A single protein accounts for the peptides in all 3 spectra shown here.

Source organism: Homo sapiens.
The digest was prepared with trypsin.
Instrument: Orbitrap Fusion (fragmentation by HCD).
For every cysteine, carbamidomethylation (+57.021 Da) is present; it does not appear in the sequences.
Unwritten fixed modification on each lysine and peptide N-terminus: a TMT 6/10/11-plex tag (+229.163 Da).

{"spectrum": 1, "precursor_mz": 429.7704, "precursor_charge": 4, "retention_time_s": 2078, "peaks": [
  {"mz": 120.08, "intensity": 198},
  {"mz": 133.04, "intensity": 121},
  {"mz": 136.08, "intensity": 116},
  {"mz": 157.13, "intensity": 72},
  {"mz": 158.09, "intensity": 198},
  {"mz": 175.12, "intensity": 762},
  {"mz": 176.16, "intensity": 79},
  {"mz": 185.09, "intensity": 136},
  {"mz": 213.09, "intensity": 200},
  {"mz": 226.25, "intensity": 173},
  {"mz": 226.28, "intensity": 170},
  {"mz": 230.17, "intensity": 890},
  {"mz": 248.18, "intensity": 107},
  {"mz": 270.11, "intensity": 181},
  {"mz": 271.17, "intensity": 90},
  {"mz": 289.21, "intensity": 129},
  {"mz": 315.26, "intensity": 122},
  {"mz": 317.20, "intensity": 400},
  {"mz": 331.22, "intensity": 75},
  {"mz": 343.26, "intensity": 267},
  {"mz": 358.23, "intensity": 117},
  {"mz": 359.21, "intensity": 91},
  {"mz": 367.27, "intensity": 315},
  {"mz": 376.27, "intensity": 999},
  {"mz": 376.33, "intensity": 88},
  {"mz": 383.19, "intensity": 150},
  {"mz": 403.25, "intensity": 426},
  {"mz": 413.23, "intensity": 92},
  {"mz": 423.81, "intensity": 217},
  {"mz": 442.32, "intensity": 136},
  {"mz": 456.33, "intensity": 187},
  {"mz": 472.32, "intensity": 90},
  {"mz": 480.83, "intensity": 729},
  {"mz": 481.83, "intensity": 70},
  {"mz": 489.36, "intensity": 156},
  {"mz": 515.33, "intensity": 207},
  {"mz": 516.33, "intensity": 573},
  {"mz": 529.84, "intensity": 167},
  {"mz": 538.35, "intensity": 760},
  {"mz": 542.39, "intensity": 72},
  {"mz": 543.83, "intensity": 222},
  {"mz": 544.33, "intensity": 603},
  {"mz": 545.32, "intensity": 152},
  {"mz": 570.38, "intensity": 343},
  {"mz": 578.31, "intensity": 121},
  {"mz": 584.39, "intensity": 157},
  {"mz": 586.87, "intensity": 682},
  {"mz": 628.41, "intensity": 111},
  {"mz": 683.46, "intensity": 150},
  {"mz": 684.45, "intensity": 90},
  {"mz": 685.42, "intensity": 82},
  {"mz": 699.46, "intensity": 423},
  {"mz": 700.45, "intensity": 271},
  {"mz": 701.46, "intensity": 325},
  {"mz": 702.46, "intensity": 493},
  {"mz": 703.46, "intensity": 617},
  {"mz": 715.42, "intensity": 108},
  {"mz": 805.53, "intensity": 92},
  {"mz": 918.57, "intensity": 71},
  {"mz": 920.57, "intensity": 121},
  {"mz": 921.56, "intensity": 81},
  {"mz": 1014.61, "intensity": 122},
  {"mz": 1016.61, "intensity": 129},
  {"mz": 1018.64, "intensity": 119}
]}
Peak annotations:
m/z 185.09: internal PD-CO
m/z 213.09: internal PD
m/z 230.17: intact tag
m/z 289.21: a1
m/z 317.20: b1
m/z 367.27: y2 2+
m/z 376.27: y1
m/z 403.25: a2
m/z 413.23: b2-H2O
m/z 423.81: y3 2+
m/z 472.32: y4-NH3 2+
m/z 480.83: y4 2+
m/z 516.33: a3
m/z 529.84: y5-NH3 2+
m/z 538.35: y5 2+
m/z 544.33: b3
m/z 586.87: y6 2+
Match: SNLPDNLKK (prob. 99%)

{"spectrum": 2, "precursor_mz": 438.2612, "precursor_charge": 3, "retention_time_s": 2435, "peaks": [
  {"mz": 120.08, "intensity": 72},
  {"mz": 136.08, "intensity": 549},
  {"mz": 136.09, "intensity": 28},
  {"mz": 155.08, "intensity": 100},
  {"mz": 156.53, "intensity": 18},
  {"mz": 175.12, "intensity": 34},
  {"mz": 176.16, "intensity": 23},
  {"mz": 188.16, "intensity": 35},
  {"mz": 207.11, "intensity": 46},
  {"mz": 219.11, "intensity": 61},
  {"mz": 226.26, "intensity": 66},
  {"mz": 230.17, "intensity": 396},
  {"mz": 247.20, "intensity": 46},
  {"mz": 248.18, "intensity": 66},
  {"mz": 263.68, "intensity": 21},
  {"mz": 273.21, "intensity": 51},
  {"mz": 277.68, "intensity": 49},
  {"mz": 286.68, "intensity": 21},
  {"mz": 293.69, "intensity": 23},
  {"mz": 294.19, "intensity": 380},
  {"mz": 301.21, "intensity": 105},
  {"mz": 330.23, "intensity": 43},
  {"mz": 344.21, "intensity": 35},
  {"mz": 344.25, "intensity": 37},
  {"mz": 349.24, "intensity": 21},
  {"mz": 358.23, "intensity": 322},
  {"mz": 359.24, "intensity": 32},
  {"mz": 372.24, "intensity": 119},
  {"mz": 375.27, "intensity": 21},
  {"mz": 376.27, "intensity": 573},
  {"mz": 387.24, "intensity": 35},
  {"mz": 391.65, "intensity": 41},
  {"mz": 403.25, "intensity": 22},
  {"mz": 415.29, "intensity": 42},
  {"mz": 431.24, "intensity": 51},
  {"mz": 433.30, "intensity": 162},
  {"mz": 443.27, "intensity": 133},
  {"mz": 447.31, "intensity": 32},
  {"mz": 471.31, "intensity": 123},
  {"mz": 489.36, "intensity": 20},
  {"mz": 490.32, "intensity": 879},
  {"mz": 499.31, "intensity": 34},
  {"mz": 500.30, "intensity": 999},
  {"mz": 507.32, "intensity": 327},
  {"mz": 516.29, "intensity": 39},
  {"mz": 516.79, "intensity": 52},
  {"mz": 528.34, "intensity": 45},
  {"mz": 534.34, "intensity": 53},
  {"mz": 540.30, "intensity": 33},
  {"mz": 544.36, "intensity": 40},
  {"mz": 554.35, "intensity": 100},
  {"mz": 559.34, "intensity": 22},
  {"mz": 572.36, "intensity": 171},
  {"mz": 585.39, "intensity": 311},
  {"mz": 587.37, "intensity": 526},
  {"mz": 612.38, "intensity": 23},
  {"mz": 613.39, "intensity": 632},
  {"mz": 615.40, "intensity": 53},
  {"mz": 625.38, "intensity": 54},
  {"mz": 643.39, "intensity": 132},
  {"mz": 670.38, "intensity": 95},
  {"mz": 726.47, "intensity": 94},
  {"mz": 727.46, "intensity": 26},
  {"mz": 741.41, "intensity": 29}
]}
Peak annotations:
m/z 136.08: imm Y
m/z 230.17: intact tag
m/z 330.23: a1
m/z 358.23: b1
m/z 376.27: y1
m/z 471.31: b2
m/z 507.32: y2
m/z 544.36: a3
m/z 554.35: b3-H2O
m/z 572.36: b3
m/z 615.40: a4
m/z 625.38: b4-H2O
m/z 643.39: b4
m/z 670.38: y3
m/z 741.41: y4
Match: QLTAYMK (prob. 99%)

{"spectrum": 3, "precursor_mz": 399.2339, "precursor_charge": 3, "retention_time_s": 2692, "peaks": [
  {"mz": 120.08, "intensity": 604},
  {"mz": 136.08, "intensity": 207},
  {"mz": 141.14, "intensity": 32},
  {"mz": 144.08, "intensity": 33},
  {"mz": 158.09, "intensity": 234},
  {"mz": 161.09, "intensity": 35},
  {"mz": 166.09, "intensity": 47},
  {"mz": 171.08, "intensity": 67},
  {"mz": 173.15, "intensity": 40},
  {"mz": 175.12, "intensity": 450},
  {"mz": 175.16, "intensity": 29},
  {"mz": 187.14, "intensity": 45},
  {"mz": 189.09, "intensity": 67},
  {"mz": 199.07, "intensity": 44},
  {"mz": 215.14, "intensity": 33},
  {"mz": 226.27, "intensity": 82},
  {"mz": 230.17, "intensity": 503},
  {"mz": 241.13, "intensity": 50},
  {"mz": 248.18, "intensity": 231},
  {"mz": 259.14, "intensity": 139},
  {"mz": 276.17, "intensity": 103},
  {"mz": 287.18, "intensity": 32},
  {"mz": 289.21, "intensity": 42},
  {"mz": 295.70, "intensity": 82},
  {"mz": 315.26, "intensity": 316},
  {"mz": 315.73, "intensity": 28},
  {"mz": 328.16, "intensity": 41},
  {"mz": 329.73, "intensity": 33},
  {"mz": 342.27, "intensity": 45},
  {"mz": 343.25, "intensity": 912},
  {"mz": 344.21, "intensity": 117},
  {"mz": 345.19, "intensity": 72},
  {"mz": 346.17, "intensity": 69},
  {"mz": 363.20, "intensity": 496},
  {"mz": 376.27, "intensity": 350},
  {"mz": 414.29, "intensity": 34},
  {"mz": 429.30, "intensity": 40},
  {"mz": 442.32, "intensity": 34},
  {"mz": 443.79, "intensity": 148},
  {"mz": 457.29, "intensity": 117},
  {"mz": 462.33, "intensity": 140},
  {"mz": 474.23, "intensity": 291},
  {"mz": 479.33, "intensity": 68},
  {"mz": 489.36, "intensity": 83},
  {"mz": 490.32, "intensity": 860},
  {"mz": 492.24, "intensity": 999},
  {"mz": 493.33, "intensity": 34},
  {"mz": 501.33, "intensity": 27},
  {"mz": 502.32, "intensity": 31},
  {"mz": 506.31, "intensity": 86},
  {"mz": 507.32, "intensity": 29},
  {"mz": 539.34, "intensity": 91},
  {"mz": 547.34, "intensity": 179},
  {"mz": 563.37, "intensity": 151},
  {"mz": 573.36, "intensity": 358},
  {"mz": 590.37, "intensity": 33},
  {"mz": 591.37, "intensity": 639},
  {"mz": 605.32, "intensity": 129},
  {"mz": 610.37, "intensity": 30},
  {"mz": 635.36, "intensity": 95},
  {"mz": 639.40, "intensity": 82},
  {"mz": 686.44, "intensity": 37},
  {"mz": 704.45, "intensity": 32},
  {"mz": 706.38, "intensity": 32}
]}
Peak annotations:
m/z 120.08: imm F
m/z 158.09: y1-NH3
m/z 161.09: internal ST-CO
m/z 171.08: internal ST-H2O
m/z 175.12: y1
m/z 187.14: internal TI-CO
m/z 189.09: internal ST
m/z 215.14: internal TI
m/z 230.17: intact tag
m/z 259.14: y2-NH3
m/z 276.17: y2
m/z 315.26: a1
m/z 343.25: b1
m/z 345.19: y3-H2O
m/z 346.17: y3-NH3
m/z 363.20: y3
m/z 462.33: a2
m/z 474.23: y4-H2O
m/z 490.32: b2
m/z 492.24: y4
m/z 563.37: a3
m/z 573.36: b3-H2O
m/z 591.37: b3
m/z 605.32: y5
m/z 686.44: b4-H2O
m/z 704.45: b4
Match: IFTIESTR (prob. 99%)

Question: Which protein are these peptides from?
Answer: Cytoplasmic dynein 1 heavy chain 1 (DYNC1H1, Q14204).